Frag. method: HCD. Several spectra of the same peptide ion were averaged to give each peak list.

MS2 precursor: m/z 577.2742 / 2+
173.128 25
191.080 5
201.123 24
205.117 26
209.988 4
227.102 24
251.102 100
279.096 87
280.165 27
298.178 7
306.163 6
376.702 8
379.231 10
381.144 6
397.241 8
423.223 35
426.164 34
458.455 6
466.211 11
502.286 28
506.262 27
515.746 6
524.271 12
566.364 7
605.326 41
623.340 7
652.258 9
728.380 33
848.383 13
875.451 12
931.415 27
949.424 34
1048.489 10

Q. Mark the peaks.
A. 251.102: a2 | 279.096: b2 | 423.223: int PEPV | 426.164: b3 | 949.424: b8 | 728.380: y7 | 502.286: y5 | 280.165: int PVT-H2O | 931.415: b8-H2O | 205.117: y2 | 173.128: int VT-CO | 227.102: int PE | 201.123: int VT | 848.383: b7 | 875.451: y8 | 524.271: int PEPVT | 1048.489: b9 | 652.258: b5 | 397.241: int PVTV | 623.340: int PEPVTV | 298.178: int PVT | 306.163: y3

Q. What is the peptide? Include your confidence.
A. DYFPEPVTVS (prob. 0.99)